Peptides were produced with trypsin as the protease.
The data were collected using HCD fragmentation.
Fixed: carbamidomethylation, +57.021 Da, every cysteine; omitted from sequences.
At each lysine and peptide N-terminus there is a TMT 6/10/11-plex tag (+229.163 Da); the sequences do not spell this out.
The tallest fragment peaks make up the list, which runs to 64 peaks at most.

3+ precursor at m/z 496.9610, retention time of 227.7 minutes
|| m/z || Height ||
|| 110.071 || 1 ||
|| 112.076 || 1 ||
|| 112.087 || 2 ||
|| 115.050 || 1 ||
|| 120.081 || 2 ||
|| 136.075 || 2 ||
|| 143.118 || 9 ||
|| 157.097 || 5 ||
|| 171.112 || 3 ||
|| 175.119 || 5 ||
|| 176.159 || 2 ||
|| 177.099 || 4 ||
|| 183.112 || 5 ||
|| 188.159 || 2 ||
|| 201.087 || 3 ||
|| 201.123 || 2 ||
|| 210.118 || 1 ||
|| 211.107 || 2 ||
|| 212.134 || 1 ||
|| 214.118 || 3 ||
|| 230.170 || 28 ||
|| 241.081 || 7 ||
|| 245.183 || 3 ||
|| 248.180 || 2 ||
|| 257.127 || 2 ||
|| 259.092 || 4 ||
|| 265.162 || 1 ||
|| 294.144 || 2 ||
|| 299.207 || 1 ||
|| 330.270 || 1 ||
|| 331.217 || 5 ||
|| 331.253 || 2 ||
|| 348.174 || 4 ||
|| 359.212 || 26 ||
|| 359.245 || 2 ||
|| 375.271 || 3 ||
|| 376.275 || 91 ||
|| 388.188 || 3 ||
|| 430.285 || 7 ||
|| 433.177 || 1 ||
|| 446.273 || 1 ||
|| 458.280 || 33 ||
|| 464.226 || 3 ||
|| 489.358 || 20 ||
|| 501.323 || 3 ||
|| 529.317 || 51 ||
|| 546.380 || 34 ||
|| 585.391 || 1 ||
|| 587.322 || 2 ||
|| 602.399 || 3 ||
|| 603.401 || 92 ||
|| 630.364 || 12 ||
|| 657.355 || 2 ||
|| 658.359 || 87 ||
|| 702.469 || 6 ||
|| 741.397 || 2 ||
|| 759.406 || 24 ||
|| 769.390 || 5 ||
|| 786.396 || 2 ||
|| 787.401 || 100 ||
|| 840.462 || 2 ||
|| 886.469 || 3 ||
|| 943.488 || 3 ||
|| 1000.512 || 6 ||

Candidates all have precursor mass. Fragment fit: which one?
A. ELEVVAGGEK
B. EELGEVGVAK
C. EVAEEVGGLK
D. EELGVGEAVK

Candidate C.

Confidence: firm, 99%
Identified fragments: 115.050 is internal GG, 143.118 is internal VA-CO, 157.097 is internal VG, 171.112 is internal VA, 201.087 is internal AE, 214.118 is internal VGG, 230.170 is whole tag, 241.081 is internal EE-H2O, 245.183 is y2++, 259.092 is internal EE, 331.217 is a1, 359.212 is b1, 359.245 is y1-NH3, 376.275 is y1, 430.285 is a2, 458.280 is b2, 489.358 is y2, 501.323 is a3, 529.317 is b3, 546.380 is y3, 585.391 is y4-H2O, 603.401 is y4, 630.364 is a4, 658.359 is b4, 702.469 is y5, 759.406 is a5, 769.390 is b5-H2O, 787.401 is b5, 886.469 is b6, 943.488 is b7, 1000.512 is b8